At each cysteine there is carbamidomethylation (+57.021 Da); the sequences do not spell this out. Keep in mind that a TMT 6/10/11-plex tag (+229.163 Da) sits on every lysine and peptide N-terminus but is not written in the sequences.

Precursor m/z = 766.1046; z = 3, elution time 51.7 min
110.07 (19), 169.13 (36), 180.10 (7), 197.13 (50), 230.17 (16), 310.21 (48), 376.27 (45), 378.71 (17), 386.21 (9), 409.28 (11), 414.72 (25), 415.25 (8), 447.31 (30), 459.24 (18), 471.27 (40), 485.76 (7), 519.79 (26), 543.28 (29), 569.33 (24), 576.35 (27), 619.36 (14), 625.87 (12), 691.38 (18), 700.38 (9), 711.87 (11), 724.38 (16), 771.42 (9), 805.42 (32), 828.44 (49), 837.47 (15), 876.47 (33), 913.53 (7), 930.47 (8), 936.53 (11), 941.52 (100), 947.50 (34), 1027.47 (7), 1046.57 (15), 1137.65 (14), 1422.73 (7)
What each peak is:
376.27  y1 +K
447.31  y2 +A
576.35  y3 +E
691.38  y4 +D
805.42  y5 +N
876.47  y6 +A
947.50  y7 +A
1046.57  y8 +V
459.24  b2 +NN[Deamidated]
700.38  b5 +GAL
771.42  b6 +A
828.44  b7 +G
941.52  b8 +L
1137.65  b10 +PV
930.47  y7-NH3
913.53  a8
169.13  int. PV-CO
197.13  int. PV
310.21  int. LPV
409.28  int. PVLV
230.17  cleaved tag
Candidates, best first: {"NN[Deamidated]GALAGLPVLVAANDEAK": "85%", "N[Deamidated]NGALAGLPVLVAANDEAK": "10%"}
The site of the modification is ambiguous.
Modifications: deamidation on N2
Formula: C95[13C]8H172N24[15N]2O32
Error: +3.5 ppm
Bonds covered: 14 of 18
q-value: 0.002
Measured neutral mass: 2295.292 Da

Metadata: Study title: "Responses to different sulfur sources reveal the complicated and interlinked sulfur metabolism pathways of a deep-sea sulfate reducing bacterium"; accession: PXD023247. Sample species: Oceanidesulfovibrio marinus. Sample conditions: run type: fraction series; strain: CS1; material: cells. Proteolysis was carried out with trypsin. Fragmentation by HCD; spectra measured on Q Exactive Plus.